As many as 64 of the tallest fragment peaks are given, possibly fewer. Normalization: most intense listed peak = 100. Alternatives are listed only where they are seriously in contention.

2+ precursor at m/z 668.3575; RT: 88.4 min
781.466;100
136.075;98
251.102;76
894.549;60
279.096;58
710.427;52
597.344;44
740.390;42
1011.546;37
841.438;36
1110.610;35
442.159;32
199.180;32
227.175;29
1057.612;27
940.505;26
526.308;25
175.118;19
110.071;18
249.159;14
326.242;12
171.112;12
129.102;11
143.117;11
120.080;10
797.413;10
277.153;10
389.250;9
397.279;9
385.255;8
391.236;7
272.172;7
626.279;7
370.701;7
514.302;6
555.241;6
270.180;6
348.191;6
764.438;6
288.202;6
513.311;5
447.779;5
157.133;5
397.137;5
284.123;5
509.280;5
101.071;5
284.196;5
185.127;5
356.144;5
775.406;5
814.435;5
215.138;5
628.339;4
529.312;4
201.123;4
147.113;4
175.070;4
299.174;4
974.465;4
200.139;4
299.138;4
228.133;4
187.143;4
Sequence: DYYLALAHTIR, confident
Mods: none; Chemical formula: C62H94N16O17; Theoretical neutral mass: 1334.6983 Da; Precursor mass error: +1.6 ppm; Explained intensity: 63%; Neutral mass: 1334.700 Da; Residues whose order the peaks leave open: D1-Y2
What each peak is: 175.118 = y1; 288.202 = y2; 389.250 = y3; 526.308 = y4; 597.344 = y5; 299.174 = y5++; 710.427 = y6; 781.466 = y7; 391.236 = y7++; 894.549 = y8; 447.779 = y8++; 1057.612 = y9; 529.312 = y9++; 279.096 = b2; 442.159 = b3; 555.241 = b4; 626.279 = b5; 509.280 = y4-NH3; 764.438 = y7-NH3; 251.102 = a2; 157.133 = internal LA-CO; 185.127 = internal LA; 187.143 = internal TI-CO; 215.138 = internal TI; 249.159 = internal YL-CO; 277.153 = internal YL; 348.191 = internal YLA; 110.071 = H immonium; 136.075 = Y immonium
Probable co-eluting peptide: LIVAVTPEEIPR, 2+, precursor 668.90. Ions: 227.175 = b2; 272.172 = y2; 326.242 = b3; 385.255 = y3; 397.279 = b4; 740.390 = y6; 841.438 = y7; 940.505 = y8; 1011.546 = y9; 1110.610 = y10

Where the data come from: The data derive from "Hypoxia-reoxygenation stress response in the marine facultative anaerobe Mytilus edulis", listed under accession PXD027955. Material from Mytilus edulis was analysed. Experimental condition: material: digestive gland mitochondria; extract: phosphoprotein enrichment; treatment: hypoxia-reoxygenation (10 min anoxia, 15 min reoxygenation). The proteins had been digested by trypsin. The peptides were measured on Q Exactive.